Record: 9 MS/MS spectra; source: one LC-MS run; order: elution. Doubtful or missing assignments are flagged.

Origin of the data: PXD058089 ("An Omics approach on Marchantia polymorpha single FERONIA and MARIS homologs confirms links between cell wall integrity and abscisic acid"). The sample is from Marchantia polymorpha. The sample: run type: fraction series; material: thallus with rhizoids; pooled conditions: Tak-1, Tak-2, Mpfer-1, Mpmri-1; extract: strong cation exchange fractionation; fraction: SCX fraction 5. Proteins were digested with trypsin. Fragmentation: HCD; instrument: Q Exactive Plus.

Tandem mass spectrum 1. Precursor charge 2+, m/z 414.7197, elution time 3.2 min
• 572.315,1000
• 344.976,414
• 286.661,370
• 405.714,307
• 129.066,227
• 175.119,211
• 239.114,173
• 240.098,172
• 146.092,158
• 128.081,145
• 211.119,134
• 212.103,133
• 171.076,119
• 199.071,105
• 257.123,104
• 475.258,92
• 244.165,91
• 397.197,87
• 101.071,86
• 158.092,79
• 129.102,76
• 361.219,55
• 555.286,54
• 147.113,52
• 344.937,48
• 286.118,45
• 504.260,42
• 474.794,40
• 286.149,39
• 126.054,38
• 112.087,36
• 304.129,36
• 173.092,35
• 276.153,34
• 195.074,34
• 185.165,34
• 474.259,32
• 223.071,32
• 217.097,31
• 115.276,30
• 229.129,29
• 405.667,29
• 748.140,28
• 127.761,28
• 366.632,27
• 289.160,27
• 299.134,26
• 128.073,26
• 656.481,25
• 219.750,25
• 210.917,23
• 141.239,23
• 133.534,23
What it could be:
* QQPNSVR (prob. 0.60)
Assigned peaks:
mz,ion
572.315,y5
286.661,y5(2+)
405.714,p-H2O(2+)
175.119,y1
239.114,b2-H2O
240.098,b2-NH3
212.103,int(PN)
257.123,b2
475.258,y4
101.071,a1
158.092,y1-NH3
361.219,y3
555.286,y5-NH3
112.087,imm(R-NH3)
229.129,a2
299.134,int(PNS)

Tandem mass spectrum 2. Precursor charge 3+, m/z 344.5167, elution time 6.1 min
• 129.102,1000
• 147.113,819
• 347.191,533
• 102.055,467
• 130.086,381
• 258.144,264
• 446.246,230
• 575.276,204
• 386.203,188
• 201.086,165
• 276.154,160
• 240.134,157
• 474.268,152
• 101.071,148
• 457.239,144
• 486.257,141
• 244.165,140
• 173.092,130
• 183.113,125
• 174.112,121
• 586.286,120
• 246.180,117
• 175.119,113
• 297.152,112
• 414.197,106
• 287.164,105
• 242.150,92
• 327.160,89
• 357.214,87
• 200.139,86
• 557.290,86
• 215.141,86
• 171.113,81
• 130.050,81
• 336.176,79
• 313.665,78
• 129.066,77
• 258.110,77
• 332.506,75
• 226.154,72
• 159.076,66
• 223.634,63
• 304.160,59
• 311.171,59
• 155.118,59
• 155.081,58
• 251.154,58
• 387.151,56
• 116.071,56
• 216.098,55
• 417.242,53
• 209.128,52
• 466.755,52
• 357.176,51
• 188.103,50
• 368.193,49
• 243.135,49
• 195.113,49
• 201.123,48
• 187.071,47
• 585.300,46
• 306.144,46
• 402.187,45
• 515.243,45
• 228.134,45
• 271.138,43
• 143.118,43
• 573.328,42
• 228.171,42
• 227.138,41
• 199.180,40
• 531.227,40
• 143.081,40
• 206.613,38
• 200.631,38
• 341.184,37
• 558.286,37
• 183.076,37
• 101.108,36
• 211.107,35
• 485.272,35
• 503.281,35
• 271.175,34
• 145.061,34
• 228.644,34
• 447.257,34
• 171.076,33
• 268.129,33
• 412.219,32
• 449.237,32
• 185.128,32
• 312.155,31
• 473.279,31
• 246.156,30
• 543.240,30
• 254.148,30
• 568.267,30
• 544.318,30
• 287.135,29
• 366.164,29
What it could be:
* AKADAEVAEK (prob. 0.99)
Formula: C43H74N12O17; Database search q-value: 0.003
Assigned peaks:
mz,ion
129.102,y1-H2O
147.113,y1
347.191,y3
102.055,imm(E)
130.086,y1-NH3
258.144,y2-H2O
386.203,b4
276.154,y2
457.239,b5
183.113,b2-NH3
586.286,b6
200.139,b2
557.290,y5-H2O
258.110,int(ADA)
223.634,y4(2+)
387.151,int(ADAE)
368.193,b4-H2O
558.286,a6
101.108,imm(K)
271.175,b3
254.148,b3-NH3
568.267,b6-H2O

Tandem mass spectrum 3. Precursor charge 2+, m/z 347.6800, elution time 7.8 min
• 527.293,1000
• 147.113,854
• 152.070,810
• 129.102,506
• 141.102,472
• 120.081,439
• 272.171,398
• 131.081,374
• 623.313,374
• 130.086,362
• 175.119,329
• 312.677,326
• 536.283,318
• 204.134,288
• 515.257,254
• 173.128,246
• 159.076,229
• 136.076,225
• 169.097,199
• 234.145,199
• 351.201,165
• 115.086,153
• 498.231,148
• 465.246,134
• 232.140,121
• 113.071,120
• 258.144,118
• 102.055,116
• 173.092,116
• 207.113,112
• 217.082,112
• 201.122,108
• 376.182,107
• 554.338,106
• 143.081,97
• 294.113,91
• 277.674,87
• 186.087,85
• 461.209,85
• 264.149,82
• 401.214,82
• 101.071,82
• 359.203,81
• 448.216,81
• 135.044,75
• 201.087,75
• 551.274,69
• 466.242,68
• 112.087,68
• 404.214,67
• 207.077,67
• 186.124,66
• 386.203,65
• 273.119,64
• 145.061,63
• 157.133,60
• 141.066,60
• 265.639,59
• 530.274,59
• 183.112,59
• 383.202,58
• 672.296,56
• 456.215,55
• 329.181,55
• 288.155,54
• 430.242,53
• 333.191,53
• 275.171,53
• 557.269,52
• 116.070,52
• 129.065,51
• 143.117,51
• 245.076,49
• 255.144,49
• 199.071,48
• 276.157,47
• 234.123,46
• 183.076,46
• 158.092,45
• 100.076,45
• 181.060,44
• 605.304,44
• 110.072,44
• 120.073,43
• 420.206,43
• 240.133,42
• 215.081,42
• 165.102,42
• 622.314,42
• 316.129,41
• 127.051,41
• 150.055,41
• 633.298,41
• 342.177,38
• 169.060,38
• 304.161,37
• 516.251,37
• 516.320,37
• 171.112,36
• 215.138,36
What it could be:
* ASANFGK (prob. 0.95)
Formula: C30H47N9O10; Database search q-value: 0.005
Assigned peaks:
mz,ion
147.113,y1
129.102,y1-H2O
120.081,imm(F)
131.081,a2
623.313,y6
130.086,y1-NH3
536.283,y5
204.134,y2
159.076,b2
351.201,y3
465.246,y4
448.216,y4-NH3
186.124,y2-H2O
273.119,int(SAN)
141.066,b2-H2O
333.191,y3-H2O
605.304,y6-H2O

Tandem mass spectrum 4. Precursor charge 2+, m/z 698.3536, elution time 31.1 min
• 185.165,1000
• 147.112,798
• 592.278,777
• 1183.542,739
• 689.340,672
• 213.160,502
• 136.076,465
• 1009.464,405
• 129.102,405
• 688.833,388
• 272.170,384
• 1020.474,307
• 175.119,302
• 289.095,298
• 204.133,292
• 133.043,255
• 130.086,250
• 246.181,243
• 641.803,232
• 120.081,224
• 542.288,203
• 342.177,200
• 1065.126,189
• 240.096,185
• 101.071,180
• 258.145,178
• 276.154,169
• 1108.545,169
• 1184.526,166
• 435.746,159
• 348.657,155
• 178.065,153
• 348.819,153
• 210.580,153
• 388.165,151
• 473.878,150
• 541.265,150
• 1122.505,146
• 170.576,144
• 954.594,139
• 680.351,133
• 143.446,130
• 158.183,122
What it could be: unknown

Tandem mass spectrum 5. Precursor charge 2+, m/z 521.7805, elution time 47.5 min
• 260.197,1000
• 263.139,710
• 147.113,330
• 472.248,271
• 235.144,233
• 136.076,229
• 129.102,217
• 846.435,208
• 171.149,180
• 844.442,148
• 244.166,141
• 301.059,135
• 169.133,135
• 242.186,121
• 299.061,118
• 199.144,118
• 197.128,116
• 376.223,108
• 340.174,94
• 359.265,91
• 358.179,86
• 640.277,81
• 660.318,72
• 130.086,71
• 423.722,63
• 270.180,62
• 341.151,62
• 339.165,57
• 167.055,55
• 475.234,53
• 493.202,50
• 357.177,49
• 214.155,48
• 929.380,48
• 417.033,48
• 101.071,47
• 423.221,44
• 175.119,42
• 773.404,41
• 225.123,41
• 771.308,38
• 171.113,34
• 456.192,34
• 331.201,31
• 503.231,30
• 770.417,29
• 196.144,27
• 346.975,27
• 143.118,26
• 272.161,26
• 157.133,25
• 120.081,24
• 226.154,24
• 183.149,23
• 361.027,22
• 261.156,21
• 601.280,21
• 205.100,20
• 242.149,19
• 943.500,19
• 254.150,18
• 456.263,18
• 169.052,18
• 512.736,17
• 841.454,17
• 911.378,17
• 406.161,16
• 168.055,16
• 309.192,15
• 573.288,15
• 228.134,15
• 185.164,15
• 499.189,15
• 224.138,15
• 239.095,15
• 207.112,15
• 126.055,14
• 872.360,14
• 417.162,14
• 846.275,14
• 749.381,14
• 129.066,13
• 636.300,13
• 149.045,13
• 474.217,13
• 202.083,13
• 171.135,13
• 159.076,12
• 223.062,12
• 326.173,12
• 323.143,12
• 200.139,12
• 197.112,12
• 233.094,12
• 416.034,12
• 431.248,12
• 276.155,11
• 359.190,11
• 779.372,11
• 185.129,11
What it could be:
* VPPIDPYNK (prob. 0.80)
Assigned peaks:
mz,ion
147.113,y1
472.248,y8(2+)
136.076,imm(Y)
129.102,y1-H2O
846.435,y7
169.133,a2
197.128,b2
130.086,y1-NH3
423.722,y7(2+)
423.221,int(PPID)
261.156,y2
749.381,y6
636.300,y5
326.173,int(PID)
Likely co-fragmented peptide: VVAISVDDPK, charge 2, m/z 521.79; its peaks: b2 199.144, y2 244.166, b3 270.180, y3 359.190, y4 474.217, y5 573.288, y6 660.318, y7 773.404, y8 844.442

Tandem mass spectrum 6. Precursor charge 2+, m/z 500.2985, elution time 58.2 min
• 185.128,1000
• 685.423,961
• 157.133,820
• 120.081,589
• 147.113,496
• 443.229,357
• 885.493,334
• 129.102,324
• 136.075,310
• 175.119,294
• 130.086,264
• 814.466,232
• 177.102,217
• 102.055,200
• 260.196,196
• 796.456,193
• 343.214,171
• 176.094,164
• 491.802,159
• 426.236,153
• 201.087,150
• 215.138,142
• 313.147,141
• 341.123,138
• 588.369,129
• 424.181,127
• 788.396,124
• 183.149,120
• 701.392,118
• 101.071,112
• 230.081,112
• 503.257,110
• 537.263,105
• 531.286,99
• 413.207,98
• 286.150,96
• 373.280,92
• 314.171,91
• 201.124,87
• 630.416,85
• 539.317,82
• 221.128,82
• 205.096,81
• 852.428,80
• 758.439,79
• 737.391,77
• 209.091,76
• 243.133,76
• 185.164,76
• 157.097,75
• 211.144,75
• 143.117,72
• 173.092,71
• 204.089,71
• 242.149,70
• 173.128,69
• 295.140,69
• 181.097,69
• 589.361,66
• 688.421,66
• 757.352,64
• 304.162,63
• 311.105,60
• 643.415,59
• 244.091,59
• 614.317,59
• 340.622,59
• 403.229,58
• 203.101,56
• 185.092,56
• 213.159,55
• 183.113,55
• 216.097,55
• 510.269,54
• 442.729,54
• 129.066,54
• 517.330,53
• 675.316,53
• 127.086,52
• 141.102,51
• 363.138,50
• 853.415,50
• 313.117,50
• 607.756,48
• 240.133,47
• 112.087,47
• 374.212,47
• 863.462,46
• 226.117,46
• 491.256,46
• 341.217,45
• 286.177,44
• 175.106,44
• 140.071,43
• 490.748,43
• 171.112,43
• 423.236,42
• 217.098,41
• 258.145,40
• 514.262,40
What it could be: none found

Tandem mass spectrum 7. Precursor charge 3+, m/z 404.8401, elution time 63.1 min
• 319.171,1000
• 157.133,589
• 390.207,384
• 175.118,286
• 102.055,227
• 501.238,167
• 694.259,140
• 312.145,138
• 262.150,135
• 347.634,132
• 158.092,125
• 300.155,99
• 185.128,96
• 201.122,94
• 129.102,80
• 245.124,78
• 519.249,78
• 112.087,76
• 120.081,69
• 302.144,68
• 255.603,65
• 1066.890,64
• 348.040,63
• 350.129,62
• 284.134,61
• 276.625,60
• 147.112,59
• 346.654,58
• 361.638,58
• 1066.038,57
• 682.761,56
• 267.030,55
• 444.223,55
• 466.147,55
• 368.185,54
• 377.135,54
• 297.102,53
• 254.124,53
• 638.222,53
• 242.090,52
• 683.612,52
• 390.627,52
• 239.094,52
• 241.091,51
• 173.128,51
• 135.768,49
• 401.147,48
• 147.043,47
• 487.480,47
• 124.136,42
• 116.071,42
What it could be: unassigned

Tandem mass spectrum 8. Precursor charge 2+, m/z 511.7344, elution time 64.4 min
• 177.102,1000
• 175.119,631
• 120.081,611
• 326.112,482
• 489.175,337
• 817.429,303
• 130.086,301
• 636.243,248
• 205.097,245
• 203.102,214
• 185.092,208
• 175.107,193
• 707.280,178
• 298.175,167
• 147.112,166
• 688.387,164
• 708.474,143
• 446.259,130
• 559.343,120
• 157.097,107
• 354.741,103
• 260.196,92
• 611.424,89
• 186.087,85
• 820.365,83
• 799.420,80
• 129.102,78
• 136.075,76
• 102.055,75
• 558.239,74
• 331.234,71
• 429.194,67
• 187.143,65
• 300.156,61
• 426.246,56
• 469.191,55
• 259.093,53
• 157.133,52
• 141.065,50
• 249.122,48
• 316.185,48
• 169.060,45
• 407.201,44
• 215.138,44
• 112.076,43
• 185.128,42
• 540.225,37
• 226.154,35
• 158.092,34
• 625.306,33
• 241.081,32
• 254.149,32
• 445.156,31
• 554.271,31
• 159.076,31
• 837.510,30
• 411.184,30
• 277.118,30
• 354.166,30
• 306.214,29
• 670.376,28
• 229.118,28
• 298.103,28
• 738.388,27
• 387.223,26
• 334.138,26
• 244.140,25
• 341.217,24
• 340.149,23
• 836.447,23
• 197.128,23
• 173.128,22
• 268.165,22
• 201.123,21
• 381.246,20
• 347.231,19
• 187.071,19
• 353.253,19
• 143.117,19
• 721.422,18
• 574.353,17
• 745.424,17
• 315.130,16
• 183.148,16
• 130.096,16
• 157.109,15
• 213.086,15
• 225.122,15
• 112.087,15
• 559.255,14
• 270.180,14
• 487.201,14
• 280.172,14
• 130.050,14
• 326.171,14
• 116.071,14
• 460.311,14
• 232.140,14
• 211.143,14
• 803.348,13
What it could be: unknown

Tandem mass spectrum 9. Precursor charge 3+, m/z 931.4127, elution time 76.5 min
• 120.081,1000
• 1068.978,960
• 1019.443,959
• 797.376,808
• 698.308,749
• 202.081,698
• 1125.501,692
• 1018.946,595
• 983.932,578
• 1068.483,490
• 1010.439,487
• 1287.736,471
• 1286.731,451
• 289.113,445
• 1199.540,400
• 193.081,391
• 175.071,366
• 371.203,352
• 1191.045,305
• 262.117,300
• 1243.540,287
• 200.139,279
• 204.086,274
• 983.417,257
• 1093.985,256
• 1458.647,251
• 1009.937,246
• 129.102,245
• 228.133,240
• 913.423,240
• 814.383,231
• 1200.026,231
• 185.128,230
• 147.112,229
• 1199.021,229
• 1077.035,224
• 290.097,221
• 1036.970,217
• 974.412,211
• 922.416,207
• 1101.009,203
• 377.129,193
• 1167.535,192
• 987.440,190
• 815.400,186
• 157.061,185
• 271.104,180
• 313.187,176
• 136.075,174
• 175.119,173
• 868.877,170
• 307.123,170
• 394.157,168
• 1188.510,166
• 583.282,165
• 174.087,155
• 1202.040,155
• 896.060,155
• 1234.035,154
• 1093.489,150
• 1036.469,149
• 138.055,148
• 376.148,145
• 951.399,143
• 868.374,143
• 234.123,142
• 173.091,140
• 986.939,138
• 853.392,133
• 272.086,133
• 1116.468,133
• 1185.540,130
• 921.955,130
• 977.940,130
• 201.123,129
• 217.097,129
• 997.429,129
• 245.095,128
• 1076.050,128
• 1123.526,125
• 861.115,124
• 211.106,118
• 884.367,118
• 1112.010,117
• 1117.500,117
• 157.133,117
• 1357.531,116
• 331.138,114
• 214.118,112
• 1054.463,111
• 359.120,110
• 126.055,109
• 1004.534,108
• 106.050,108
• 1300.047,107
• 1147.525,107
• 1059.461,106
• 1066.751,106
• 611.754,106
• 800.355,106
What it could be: not identified